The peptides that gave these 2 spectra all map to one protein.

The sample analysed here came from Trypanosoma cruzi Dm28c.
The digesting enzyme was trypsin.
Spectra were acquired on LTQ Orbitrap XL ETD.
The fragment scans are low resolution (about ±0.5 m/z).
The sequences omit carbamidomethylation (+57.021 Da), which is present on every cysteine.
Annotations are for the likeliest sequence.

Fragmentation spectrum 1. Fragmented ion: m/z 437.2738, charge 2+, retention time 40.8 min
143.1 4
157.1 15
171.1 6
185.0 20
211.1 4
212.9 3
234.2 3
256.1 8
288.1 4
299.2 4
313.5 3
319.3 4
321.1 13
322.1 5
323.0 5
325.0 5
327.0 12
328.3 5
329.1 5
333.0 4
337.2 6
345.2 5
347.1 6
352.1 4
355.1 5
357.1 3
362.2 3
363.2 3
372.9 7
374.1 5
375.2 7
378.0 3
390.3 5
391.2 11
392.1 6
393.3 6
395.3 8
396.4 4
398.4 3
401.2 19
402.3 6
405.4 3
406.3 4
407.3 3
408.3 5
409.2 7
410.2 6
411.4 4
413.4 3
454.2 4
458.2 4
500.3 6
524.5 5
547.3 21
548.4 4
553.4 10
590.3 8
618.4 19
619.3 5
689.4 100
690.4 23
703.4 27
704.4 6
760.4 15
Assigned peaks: y2 at 234.2, y3 at 321.1, y5 at 547.3, y6 at 618.4, y7 at 689.4, y8 at 760.4, b2 at 185.0, b3 at 256.1, b4 at 327.0, b6 at 553.4, a2 at 157.1, a4 at 299.2, y5 isotope at 548.4, y6 isotope at 619.3, y7 isotope at 690.4
Best candidate: LAAALLSSK
Reliability: secure, 99%
Alternatives: nothing close

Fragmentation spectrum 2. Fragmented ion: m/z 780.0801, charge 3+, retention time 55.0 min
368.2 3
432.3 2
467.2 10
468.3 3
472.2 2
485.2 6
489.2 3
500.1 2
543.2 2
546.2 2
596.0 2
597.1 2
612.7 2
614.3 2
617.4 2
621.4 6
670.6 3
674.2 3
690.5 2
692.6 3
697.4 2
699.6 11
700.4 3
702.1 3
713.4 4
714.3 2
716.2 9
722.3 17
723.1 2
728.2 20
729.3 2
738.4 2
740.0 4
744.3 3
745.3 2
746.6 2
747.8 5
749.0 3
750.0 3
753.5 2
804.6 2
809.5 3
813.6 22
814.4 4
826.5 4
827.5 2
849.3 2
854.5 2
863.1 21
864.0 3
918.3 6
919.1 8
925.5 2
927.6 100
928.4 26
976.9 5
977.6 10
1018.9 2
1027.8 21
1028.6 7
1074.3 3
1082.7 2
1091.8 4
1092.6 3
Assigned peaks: y4 at 432.3, y9 at 925.5, y12++ at 621.4, y14++ at 699.6, y16++ at 813.6, y17++ at 863.1, y18++ at 927.6, y20++ at 1027.8, y21+++ at 728.2, b5 at 485.2, b7 at 713.4, b8 at 826.5, y21-H2O+++ at 722.3, b4-H2O at 368.2, b5-H2O at 467.2, b8-NH3 at 809.5, b7 isotope at 714.3, b8 isotope at 827.5
Best candidate: GVQTVEVLDGVNSDSGLHVLTAK
Reliability: secure, 99%
Alternatives: nothing close

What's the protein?
Xaa-Pro dipeptidase (TCDM_03358, V5B3T7).

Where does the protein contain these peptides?
LAAALLSSK (34-42), GVQTVEVLDGVNSDSGLHVLTAK (141-163).

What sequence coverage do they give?
The coverage comes to 32 of 491 residues, or 7%.